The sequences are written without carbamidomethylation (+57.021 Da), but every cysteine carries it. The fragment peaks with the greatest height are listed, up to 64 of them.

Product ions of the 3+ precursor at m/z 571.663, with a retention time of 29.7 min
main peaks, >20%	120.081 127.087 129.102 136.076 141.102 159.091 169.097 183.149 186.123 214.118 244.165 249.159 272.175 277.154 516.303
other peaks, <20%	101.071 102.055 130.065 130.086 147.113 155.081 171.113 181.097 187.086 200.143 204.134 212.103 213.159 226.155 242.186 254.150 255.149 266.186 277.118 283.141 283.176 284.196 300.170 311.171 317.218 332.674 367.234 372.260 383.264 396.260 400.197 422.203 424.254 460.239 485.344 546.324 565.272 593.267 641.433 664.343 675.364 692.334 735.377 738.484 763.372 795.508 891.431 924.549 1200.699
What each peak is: 186.12: a2, 129.10: y1-18, 159.09: immonium W, 136.08: immonium Y, 244.17: y2, 214.12: b2, 147.11: y1, 254.15: int PGV, 284.20: y5-17(2+), 372.26: y3, 226.16: y2-18, 400.20: b3, 795.51: y8, 212.10: int GPG, 102.06: immonium E, 924.55: y9, 130.09: y1-17, 485.34: y4, 311.17: int GPGV, 738.48: y7, 367.23: int PGVI, 1200.70: y11, 641.43: y6
Ranking:
#1 NVWIYLEGPGVIKPK - firm
Modified residues: none
Molecular formula: C83H129N19O20
Calculated mass: 1711.9661 Da
Bond coverage: 11 of 14
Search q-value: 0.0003
Source protein: Coagulation factor XIII A chain (F13A1, F6UZI2)
Protein's organism: Equus caballus
Measured neutral mass: 1711.967 Da

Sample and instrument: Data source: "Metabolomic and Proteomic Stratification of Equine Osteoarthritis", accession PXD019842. Sample species: Equus caballus. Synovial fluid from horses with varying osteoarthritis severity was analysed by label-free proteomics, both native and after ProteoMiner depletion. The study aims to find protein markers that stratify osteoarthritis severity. Sample details: material: synovial fluid; extract: ProteoMiner depleted. Digestion enzyme: trypsin. The data come from Q Exactive.